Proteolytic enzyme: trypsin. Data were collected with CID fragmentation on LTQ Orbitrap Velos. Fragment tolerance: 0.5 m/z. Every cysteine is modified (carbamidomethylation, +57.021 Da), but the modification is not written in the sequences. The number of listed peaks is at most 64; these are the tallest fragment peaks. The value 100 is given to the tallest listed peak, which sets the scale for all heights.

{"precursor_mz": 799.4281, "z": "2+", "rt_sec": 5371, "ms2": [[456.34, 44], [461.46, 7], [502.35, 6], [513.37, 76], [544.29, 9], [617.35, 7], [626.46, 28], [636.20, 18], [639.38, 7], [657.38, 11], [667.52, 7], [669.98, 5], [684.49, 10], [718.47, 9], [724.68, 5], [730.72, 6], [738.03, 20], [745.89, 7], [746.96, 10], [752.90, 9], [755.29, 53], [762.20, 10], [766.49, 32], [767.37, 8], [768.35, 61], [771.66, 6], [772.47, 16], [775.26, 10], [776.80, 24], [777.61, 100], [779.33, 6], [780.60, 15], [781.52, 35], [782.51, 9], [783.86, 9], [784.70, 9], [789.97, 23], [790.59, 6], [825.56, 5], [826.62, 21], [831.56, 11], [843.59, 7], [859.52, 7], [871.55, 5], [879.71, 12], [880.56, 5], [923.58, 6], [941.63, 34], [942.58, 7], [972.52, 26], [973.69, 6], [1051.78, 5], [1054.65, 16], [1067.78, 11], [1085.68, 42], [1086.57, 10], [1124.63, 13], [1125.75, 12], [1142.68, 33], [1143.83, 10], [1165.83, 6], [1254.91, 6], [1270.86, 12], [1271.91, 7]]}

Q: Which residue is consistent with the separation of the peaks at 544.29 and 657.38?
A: The step is 113.09; leucine or isoleucine (L/I) has residue mass 113.08 and matches it.

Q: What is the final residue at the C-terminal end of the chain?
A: Arginine, symbol R.

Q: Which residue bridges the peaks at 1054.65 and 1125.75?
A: The gap amounts to 71.10; the matching residue is alanine (A) at residue mass 71.04.

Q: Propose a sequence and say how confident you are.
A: TELEALDAELGPLAR (near certain)

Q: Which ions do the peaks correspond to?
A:
y4	456.34
y5	513.37
y6	626.46
y8	826.62
y9	941.63
y10	1054.65
y11	1125.75
y13^2	684.49
b5	544.29
b6	657.38
b7	772.47
b8	843.59
b9	972.52
b10	1085.68
b11	1142.68
y9-H2O	923.58
b6-H2O	639.38
b8-H2O	825.56
b11-H2O	1124.63
p-H2O^2	790.59
y9 iso1	942.58
b9 iso1	973.69
b10 iso1	1086.57
b11 iso1	1143.83